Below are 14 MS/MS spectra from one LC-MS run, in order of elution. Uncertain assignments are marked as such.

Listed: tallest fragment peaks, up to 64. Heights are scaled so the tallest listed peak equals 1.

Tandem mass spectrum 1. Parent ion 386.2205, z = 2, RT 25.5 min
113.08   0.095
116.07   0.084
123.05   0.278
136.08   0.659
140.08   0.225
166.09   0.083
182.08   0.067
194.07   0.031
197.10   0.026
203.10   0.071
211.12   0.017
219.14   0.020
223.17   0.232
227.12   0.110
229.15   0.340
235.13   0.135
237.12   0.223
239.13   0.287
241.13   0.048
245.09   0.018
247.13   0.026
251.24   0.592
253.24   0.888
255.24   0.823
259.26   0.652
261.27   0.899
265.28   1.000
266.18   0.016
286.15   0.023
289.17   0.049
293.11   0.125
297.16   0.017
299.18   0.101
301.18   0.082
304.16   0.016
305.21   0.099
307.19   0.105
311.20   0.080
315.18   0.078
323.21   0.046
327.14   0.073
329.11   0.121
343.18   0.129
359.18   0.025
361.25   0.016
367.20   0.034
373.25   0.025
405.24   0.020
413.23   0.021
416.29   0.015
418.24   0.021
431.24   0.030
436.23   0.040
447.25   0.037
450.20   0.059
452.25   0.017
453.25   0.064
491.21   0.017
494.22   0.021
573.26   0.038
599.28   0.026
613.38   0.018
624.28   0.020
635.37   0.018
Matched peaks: nothing assigned
Match: unassigned
Observed mass: 770.426 Da

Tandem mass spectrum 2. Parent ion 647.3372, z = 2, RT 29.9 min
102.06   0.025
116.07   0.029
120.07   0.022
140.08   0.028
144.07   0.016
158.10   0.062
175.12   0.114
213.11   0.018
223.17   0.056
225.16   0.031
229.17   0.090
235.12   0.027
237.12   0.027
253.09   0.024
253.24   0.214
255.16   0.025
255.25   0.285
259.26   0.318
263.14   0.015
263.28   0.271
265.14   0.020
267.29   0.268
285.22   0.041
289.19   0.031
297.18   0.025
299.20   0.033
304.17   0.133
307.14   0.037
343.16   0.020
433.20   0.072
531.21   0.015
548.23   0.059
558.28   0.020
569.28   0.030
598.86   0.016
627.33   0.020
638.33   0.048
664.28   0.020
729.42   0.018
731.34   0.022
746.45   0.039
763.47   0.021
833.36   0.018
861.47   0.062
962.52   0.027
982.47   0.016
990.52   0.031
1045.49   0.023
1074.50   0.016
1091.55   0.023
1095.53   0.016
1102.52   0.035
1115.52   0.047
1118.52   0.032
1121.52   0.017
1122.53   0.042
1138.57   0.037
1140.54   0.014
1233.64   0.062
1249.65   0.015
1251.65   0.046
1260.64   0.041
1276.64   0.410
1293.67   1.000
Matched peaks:
  175.12 y1
  433.20 y3
  548.23 y4
  833.36 y7
  746.45 b4
  861.47 b5
  990.52 b6
  158.10 y1-NH3
  531.21 y4-NH3
  729.42 b4-NH3
  962.52 a6
  638.33 p-H2O^2
  1293.67 p
Match: (+304.21)-RLGDDEER
P(correct): 85%
Lower-ranked matches: another sequence or form - 15%
Error: -3.6 ppm | Intensity explained: 33% | Protein match: Eukaryotic translation initiation factor 3 subunit A (EIF3A, A0A061IEX0) | Observed mass: 1292.660 Da

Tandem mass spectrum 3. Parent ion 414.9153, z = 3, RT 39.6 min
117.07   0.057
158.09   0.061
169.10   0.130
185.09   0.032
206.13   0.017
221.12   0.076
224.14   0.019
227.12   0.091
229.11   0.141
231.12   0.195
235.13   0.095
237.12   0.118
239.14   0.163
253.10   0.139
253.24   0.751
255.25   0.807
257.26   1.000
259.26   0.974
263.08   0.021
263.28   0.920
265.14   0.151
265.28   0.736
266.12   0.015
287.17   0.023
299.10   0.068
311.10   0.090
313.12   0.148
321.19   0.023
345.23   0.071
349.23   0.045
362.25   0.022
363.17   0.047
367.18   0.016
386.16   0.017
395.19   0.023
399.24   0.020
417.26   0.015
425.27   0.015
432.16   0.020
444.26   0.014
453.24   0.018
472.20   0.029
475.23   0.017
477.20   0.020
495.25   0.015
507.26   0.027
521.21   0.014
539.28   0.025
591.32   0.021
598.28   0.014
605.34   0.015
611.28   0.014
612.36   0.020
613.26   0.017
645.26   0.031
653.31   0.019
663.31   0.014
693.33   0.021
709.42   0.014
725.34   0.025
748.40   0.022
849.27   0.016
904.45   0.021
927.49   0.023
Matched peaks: nothing assigned
Match: not identified
Observed mass: 1241.724 Da

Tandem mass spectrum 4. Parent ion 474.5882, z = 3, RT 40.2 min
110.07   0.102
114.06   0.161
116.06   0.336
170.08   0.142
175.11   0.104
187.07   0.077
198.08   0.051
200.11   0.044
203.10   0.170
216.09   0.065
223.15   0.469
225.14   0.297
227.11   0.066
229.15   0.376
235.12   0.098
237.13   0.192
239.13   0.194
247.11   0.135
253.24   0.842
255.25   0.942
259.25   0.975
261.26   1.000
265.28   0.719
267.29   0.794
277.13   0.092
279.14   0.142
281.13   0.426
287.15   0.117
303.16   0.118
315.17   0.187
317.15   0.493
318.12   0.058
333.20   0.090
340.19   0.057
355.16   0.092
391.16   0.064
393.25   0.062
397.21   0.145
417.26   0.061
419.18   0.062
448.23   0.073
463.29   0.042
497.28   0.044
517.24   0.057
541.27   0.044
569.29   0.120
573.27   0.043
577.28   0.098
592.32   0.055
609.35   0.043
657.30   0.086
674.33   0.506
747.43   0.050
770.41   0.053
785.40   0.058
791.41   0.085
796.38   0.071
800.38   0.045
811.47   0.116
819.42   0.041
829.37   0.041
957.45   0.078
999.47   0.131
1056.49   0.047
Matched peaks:
  448.23 y3
  577.28 y4
  674.33 y5
  318.12 y2-NH3
  657.30 y5-NH3
  999.47 y8-NH3
Match: (+304.21)-TGERPELC(+57.02)R
P(correct): 90%
Error: +0.7 ppm | Intensity explained: 8% | Observed mass: 1420.743 Da

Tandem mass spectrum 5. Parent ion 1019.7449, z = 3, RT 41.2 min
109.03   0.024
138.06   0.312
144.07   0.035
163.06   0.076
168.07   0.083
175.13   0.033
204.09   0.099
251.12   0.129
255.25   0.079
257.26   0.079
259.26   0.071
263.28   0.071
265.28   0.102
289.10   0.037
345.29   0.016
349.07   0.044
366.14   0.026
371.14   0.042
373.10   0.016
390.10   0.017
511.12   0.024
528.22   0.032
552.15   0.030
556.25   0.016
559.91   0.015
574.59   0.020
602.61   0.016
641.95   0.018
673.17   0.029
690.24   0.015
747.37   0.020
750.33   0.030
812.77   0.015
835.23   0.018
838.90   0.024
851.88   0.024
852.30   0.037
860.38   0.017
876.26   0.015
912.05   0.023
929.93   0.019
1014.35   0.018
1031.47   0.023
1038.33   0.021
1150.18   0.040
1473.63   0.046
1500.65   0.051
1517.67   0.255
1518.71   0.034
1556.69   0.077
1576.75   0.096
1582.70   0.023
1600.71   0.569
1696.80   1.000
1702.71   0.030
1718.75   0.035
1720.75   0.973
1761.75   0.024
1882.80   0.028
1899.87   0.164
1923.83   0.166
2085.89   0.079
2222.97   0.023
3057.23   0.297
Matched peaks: nothing assigned
Match: none found
Observed mass: 3056.213 Da

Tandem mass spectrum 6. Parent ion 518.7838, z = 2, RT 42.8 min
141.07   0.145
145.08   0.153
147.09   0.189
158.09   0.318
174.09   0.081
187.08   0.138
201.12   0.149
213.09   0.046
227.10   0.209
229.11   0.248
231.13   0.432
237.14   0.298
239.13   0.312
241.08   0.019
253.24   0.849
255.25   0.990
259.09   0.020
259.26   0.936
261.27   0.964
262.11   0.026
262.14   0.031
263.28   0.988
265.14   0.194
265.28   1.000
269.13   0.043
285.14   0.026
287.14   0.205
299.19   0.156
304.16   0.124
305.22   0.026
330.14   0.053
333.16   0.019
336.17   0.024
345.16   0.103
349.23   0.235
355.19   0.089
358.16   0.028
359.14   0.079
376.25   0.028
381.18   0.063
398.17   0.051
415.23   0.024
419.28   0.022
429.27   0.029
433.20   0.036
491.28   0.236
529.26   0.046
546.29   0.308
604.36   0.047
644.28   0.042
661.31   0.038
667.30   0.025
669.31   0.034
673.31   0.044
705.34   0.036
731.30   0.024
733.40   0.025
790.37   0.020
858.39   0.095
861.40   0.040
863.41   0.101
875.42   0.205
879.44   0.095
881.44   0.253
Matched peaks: nothing assigned
Match: unidentified
Observed mass: 1035.553 Da

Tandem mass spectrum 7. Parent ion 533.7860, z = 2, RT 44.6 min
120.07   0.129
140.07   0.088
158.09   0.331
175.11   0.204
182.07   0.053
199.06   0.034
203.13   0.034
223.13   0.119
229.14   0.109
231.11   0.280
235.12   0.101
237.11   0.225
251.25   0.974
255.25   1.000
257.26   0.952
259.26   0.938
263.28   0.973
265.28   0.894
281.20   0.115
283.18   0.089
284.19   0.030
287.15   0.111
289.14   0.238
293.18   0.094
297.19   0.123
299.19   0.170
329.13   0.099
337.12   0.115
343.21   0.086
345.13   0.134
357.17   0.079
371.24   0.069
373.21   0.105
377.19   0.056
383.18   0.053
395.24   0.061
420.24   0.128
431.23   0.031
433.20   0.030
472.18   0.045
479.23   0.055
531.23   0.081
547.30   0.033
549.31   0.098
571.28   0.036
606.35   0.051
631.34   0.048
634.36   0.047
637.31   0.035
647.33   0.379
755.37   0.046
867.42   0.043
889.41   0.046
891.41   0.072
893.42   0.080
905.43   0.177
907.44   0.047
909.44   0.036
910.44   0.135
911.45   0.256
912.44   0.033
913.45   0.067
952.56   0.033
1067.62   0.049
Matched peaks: nothing assigned
Match: unknown
Observed mass: 1065.557 Da

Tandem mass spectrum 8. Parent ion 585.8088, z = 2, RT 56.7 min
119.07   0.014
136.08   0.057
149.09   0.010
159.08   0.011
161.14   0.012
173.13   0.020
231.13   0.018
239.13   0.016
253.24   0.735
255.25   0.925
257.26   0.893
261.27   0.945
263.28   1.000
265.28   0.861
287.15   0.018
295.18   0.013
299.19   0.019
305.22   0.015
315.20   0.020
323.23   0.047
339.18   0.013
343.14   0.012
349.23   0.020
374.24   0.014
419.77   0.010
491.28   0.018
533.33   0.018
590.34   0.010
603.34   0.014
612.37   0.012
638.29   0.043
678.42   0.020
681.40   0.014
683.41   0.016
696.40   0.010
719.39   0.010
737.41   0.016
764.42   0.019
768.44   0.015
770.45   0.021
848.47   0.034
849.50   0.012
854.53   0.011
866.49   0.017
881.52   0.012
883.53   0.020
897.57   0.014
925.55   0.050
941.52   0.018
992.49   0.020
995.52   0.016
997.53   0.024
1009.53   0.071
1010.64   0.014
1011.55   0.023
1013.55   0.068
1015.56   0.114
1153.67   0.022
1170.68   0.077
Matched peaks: nothing assigned
Match: no reliable match
Observed mass: 1169.603 Da

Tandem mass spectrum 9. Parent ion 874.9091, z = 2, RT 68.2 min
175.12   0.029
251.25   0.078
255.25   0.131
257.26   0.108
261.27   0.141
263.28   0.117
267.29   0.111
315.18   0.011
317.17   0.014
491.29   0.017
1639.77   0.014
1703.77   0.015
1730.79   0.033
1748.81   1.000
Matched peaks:
  175.12 y1
  1748.81 p
Match: (+304.21)-DFTVC(+57.02)SSSEEQR
P(correct): 60%
Lower-ranked matches: another sequence or form - 40%
Observed mass: 1747.804 Da

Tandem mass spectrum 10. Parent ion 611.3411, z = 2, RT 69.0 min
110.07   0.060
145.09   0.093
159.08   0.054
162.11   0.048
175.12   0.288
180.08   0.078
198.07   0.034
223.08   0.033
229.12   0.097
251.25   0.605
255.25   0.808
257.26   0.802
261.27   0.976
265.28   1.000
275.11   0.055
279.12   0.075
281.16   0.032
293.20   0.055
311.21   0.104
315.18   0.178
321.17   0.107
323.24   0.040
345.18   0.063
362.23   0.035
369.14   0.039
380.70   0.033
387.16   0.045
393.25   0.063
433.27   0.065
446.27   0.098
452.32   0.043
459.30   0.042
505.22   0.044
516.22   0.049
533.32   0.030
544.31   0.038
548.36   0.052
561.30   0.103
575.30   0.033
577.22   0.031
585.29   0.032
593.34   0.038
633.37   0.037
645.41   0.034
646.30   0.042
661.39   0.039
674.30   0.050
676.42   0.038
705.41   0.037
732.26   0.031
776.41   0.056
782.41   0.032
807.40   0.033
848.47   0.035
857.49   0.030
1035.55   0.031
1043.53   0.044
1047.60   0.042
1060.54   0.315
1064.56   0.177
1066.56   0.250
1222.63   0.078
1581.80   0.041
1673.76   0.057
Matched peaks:
  175.12 y1
  446.27 y4
  561.30 y5
  433.27 b1
  661.39 b3
  776.41 b4
Match: (+304.21)-QLDDSALR
P(correct): 40%
Lower-ranked matches: another sequence or form - 60%
Observed mass: 1220.668 Da

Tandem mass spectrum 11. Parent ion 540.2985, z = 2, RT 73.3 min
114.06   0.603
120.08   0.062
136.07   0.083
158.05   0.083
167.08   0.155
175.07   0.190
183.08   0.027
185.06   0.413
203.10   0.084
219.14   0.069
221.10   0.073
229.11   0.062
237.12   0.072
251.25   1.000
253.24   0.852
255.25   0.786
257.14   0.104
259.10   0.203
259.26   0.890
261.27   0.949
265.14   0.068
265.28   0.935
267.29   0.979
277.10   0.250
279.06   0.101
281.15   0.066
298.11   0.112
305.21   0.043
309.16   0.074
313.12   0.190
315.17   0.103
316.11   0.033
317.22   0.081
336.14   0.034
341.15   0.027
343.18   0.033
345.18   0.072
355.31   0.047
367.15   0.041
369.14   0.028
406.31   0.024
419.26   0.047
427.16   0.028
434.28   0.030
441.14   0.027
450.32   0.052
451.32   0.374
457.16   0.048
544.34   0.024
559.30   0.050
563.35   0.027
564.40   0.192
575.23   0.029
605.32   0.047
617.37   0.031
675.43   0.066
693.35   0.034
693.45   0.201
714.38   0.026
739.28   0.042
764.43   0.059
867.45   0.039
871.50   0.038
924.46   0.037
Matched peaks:
  451.32 y1
  564.40 y2
  693.45 y3
  114.06 b1
  316.11 b3
  675.43 y3-H2O
  298.11 b3-H2O
  369.14 b4-H2O
  305.21 tag ion
Match: (+42.01)-ADSAELK(+304.21)
P(correct): 60%
Lower-ranked matches: another sequence or form - 40%
Observed mass: 1078.582 Da

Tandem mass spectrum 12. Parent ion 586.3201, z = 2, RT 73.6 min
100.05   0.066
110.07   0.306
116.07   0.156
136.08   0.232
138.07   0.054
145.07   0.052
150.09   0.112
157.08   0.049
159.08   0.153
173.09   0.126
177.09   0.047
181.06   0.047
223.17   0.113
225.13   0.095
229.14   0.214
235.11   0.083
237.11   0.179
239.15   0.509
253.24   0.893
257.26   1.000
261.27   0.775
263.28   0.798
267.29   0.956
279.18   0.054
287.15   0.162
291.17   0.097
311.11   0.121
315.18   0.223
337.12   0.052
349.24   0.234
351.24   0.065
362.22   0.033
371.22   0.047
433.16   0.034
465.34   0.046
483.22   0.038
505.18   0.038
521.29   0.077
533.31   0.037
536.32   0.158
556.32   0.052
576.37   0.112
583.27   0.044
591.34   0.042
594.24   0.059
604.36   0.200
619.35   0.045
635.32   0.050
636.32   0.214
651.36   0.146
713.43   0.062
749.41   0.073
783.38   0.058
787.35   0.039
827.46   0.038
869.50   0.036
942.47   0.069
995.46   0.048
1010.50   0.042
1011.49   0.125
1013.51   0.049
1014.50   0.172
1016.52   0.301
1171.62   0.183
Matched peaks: nothing assigned
Match: no confident match
Observed mass: 1170.626 Da

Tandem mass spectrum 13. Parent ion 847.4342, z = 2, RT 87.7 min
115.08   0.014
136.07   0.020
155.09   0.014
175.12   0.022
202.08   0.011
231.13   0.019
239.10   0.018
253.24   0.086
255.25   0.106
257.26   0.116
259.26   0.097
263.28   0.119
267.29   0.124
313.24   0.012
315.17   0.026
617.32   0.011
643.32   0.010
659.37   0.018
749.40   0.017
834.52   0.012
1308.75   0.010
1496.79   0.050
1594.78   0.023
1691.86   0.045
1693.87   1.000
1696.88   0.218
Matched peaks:
  175.12 y1
  617.32 y5
  1693.87 p
Match: (+304.21)-IMSTPGGEEAIER
P(correct): 60%
Lower-ranked matches: another sequence or form - 40%
Observed mass: 1692.854 Da

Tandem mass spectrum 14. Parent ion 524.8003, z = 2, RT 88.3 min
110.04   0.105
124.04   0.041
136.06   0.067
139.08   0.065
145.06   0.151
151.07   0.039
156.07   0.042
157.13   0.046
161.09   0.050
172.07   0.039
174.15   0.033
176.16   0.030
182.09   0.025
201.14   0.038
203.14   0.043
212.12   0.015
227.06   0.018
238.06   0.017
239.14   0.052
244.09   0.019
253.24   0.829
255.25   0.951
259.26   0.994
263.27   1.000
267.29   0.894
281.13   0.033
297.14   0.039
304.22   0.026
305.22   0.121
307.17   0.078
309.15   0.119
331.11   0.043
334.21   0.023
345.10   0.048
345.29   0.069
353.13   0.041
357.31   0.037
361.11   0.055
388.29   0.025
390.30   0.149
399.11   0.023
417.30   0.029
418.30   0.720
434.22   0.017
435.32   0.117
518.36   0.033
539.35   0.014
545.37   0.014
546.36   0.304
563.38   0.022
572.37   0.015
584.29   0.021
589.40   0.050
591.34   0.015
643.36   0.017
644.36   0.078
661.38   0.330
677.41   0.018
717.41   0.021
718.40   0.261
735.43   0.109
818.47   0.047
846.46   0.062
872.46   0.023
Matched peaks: nothing assigned
Match: no reliable match
Observed mass: 1047.586 Da

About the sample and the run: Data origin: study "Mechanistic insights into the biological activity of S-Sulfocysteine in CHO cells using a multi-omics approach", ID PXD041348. The origin of the sample is Cricetulus griseus. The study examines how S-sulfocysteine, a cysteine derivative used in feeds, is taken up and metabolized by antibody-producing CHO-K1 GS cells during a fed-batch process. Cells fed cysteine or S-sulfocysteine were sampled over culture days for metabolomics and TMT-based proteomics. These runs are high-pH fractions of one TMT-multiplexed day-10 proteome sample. Conditions of this sample: run type: fraction series; strain: CHO-K1 GS; material: cells; extract: tryptic peptides, high pH reversed-phase fraction; fraction: fraction 1. enzyme=trypsin. MS instrument: timsTOF Pro.